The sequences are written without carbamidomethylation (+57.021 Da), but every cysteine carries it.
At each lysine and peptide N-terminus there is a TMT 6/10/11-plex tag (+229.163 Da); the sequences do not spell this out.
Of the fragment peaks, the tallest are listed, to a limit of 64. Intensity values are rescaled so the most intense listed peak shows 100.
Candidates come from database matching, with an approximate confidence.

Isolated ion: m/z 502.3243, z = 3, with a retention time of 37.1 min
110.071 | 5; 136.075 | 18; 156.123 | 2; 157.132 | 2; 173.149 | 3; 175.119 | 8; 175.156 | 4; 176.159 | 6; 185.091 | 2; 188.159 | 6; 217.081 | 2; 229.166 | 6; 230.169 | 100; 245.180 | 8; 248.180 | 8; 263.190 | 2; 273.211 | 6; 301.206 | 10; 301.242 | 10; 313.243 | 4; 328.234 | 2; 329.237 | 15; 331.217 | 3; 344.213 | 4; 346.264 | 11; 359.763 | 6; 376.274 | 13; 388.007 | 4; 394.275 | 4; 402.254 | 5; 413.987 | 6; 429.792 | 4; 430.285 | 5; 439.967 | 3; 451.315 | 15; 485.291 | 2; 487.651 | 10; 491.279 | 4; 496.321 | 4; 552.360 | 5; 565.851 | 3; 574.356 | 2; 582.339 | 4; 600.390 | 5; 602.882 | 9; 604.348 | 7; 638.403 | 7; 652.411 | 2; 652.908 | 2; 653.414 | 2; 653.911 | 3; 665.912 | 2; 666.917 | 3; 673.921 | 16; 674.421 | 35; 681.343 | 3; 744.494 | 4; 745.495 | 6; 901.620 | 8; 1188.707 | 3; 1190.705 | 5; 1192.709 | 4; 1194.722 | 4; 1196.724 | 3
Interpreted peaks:
m/z 230.17: intact tag
m/z 451.32: y4++
m/z 376.27: y1
m/z 301.21: b1
m/z 602.88: y7++
m/z 901.62: y4
m/z 604.35: b4
m/z 273.21: a1
m/z 552.36: y6++
m/z 402.25: b2
m/z 496.32: precursor-H2O+++
m/z 394.28: y3-NH3++
m/z 485.29: b3-H2O
ID: ATTTPAKK
Posterior probability: 0.90
Formula: C59[13C]12H124N13[15N]3O18 | Mass error: -5.5 ppm | Share of listed intensity explained: 39% | Residues whose order the peaks leave open: P5-K7

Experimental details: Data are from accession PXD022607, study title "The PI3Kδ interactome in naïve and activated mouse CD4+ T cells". The sample analysed here came from Mus musculus. Recorded for this sample: material: CD4+ T cell blasts; extract: streptavidin affinity purification; mixed: p110δ-AviTag vs control pull-down, unstimulated vs TCR-stimulated. The proteins underwent trypsin digestion. The measurements used Q Exactive Plus as the mass spectrometer and HCD for fragmentation.